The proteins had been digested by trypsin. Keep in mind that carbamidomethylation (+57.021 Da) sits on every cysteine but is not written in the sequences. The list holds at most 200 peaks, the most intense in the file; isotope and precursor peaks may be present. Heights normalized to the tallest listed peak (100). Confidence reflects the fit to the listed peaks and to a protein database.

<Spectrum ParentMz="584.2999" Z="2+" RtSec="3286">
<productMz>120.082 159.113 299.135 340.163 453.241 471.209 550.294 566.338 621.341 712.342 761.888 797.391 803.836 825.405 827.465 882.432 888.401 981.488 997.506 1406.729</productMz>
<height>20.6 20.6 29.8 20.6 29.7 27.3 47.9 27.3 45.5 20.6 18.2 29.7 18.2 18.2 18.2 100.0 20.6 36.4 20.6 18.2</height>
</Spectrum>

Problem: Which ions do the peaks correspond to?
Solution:
* 453.241 = y3 +FMR
* 550.294 = y4 +P
* 621.341 = y5 +A
* 825.405 = y7 +GF
* 882.432 = y8 +G
* 981.488 = y9 +V
* 159.113 = a2
* 120.082 = imm. F

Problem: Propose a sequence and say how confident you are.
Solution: SVVGGFAPFMR
Reliability: 99%

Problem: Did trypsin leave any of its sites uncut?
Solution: Count: 0.

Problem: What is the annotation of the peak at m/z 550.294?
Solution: The ion observed at m/z 550.294 is y4. It represents the last 4 residues (PFMR), charge 1+.

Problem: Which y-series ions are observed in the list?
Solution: y3, y4, y5, y7, y8 and y9.

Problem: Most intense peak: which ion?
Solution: That's y8 at m/z 882.432, in other words the last 8 residues (GGFAPFMR), charge 1+.